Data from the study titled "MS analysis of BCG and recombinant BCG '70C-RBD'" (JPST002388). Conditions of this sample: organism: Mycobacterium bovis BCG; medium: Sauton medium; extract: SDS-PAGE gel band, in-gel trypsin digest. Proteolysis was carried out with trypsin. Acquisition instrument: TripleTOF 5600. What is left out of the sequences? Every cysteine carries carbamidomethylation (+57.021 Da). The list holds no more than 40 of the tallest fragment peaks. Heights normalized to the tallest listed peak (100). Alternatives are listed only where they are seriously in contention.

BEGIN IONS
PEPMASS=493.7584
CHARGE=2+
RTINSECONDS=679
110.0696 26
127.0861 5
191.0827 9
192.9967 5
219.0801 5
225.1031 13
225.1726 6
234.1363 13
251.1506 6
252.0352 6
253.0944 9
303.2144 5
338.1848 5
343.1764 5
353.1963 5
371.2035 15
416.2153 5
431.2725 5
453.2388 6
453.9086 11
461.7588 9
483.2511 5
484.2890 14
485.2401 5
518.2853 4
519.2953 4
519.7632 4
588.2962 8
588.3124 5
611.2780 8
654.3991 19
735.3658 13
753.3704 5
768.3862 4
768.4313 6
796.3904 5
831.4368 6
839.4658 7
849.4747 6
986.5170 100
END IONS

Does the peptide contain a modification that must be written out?
Yes, report oxidation on M1.

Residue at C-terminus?
Lysine, symbol K.

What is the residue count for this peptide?
Its length is 9 residues.

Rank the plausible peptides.
M[+15.9949]ANGLLHSK (confidence 0.99)

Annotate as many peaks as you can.
110.0696 Imm-H
191.0827 a2+
219.0801 b2+
338.1848 internal-LHS
353.1963 y3-H2O+
371.2035 y3+
461.7588 parent-CH4SO++
484.2890 y4+
485.2401 parent-NH3++
654.3991 y6+
735.3658 b7-H2O+
753.3704 b7+
768.4313 y7+
839.4658 y8+
986.5170 parent+